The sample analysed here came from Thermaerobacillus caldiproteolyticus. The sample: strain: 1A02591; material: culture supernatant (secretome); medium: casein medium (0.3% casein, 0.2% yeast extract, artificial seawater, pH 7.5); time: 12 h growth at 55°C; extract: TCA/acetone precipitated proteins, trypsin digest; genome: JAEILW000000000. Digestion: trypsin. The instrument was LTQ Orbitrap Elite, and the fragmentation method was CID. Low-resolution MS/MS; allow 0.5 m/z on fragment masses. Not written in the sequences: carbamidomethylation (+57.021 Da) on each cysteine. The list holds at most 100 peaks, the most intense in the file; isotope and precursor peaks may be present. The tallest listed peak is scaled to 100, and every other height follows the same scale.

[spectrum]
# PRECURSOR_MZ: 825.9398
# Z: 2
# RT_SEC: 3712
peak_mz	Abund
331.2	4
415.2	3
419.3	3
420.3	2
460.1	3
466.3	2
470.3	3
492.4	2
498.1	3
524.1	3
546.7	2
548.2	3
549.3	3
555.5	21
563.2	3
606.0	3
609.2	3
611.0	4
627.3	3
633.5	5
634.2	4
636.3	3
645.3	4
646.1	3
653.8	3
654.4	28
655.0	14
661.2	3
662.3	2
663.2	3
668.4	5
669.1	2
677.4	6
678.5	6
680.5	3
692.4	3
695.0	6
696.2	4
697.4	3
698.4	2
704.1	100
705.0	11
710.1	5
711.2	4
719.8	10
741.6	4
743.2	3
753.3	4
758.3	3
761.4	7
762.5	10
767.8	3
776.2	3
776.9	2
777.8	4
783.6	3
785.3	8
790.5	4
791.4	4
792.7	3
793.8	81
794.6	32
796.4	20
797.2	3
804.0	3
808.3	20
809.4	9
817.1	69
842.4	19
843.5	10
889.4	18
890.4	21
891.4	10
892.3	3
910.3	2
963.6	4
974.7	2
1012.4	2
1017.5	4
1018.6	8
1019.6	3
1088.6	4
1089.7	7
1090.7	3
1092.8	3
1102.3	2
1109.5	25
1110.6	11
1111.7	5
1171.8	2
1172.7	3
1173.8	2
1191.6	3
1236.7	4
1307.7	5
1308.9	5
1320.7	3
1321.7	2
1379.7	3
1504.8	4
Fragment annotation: 331.2 = y3, 460.1 = y4, 842.4 = y7, 1109.5 = y10, 555.5 = y10++, 1307.7 = y12, 654.4 = y12++, 704.1 = y13++, 1191.6 = b11, 1320.7 = b12, 524.1 = b5-H2O, 817.1 = parent-H2O++, 843.5 = y7 M+1, 1110.6 = y10 M+1, 1321.7 = b12 M+1
First choice: EDVPTPGIPREEALK (near certain, 99%)
Modified residues: none
Theoretical neutral mass: 1649.8625 Da
Mass error: +1.6 ppm
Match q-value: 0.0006
Species: Thermaerobacillus caldiproteolyticus
Neutral mass: 1649.865 Da